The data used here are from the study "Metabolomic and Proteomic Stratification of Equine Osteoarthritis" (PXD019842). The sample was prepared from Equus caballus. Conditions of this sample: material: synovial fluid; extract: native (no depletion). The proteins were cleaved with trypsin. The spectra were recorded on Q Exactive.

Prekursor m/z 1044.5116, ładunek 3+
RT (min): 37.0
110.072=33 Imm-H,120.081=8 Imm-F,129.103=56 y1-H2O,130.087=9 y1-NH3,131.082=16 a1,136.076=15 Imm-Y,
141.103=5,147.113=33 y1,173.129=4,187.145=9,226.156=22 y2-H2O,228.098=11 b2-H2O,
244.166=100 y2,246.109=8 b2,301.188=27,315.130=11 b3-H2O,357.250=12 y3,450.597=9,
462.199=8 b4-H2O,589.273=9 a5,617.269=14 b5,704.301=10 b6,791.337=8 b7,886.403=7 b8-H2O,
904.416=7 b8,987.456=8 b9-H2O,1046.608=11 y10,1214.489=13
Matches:
1. (cam)-TSSFHSSLTEQDSKDNTYSLSSTLTLPK (confidence 40%)
Neutral mass: 3130.513 Da